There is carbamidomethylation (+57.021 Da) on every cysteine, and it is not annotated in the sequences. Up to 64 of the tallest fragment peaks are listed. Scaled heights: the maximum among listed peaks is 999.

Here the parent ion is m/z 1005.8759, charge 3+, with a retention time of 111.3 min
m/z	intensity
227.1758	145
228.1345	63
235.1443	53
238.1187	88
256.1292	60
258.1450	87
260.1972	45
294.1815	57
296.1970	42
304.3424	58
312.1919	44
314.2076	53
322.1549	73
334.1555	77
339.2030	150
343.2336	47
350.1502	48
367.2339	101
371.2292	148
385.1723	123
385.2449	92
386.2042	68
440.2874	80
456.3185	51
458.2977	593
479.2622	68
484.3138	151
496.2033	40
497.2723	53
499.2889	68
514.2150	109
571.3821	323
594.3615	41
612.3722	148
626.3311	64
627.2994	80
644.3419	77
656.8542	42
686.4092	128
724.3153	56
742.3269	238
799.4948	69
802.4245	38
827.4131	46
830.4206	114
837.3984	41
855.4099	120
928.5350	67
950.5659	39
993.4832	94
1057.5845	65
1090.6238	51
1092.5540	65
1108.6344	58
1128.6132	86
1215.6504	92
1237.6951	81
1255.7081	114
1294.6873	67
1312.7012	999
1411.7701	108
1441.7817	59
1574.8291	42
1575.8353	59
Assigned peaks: [(260.20, "y2 +LK"), (458.30, "y4 +PT"), (571.38, "y5 +L"), (686.41, "y6 +D"), (799.49, "y7 +L"), (928.54, "y8 +E"), (1057.58, "y9 +E"), (1128.61, "y10 +A"), (1215.65, "y11 +S"), (1312.70, "y12 +P"), (656.85, "y12++"), (1411.77, "y13 +V"), (1574.83, "y14 +Y"), (227.18, "b2 +LI"), (314.21, "b3 +S"), (385.24, "b4 +A"), (484.31, "b5 +V"), (612.37, "b6 +Q"), (950.57, "b9 +PLQ"), (1108.63, "b11 +GT"), (1255.71, "b12 +F"), (1441.78, "b13 +W"), (343.23, "y3-H2O"), (440.29, "y4-H2O"), (1294.69, "y12-H2O"), (296.20, "b3-H2O"), (367.23, "b4-H2O"), (594.36, "b6-H2O"), (1090.62, "b11-H2O"), (1237.70, "b12-H2O"), (456.32, "a5"), (228.13, "internal VQ"), (238.12, "internal PSA-H2O"), (256.13, "internal PSA"), (258.15, "internal SAV"), (294.18, "internal LPT-H2O"), (312.19, "internal LPT"), (322.15, "internal WY-CO"), (334.16, "internal FW"), (339.20, "internal QPL"), (350.15, "internal WY"), (371.23, "internal ISAV"), (385.17, "internal PSAE"), (386.20, "internal SAVQ"), (497.27, "internal PLQGT"), (514.22, "internal PSAEE"), (627.30, "internal PSAEEL"), (644.34, "internal PLQGTF"), (1575.84, "y14 isotope")]
Interpretation: LISAVQPLQGTFWYVPSAEELDLPTLK
Confidence: 99%
Lower-ranked matches: n/a
Modified residues: none | Molecular formula: C142H219N31O41 | Monoisotopic mass: 3014.6005 Da | Mass error: +1.8 ppm | Share of listed intensity explained: 83% | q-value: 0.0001

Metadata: Proteolytic enzyme: trypsin. Instrument: Q Exactive.